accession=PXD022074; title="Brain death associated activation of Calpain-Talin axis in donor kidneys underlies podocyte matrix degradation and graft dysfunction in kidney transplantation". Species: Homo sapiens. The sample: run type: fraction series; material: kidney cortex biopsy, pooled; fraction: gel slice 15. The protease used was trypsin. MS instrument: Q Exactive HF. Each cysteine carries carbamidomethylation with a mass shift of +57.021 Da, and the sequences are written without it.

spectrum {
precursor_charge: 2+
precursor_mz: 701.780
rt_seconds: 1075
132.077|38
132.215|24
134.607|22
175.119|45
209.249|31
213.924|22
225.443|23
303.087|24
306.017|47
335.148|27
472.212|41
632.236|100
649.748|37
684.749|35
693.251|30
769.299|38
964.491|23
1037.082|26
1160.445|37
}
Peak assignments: 175.119 -> y1 +R, 335.148 -> y2 +C, 472.212 -> y3 +H, 632.236 -> y4 +C, 769.299 -> y5 +H, 1160.445 -> y8 +NNY, 693.251 -> prec-NH3++
Match: NQNNYHCHCR
Match confidence: confident
Monoisotopic mass: 1401.5415 Da | Cleavages seen: 6 of 9 | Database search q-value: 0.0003 | Organism: Homo sapiens | Precursor neutral mass: 1401.545 Da | Residues whose order the peaks leave open: N1-Q2, N3-Y5